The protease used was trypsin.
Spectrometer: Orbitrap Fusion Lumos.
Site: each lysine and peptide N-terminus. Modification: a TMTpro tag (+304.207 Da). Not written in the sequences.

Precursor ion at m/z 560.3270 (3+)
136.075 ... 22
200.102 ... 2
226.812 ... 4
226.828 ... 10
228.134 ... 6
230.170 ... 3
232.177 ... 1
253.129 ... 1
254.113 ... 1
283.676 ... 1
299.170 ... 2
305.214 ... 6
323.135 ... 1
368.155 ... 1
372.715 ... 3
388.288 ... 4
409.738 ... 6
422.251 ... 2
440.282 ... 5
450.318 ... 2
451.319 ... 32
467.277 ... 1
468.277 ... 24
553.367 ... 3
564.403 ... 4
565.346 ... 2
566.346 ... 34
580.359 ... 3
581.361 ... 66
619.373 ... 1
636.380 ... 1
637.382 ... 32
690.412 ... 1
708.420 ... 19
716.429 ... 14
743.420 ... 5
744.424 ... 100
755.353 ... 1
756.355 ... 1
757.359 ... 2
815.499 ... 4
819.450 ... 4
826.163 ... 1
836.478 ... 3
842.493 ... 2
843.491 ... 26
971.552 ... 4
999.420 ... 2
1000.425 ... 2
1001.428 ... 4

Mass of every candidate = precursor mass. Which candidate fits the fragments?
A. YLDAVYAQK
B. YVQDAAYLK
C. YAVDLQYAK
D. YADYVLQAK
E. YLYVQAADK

Candidate E: YLYVQAADK. Matched fragment ions of the b and y series: 3 for A, 3 for B, 2 for C, 2 for D and 11 for E.

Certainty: confident
Labelled peaks: 744.424 b3+, 581.361 b2+, 566.346 y2+, 451.319 y1+, 637.382 y3+, 843.491 b4+, 468.277 b1+, 136.075 imm(Y), 708.420 y4+, 716.429 a3+, 305.214 whole tag, 409.738 y5-H2O++, 228.134 int. VQ, 440.282 a1+, 819.450 y5-NH3+, 815.499 a4+, 971.552 b5+, 553.367 a2+, 836.478 y5+, 299.170 int. VQA, 200.102 int. QA, 619.373 y3-H2O+, 283.676 y2++, 690.412 y4-H2O+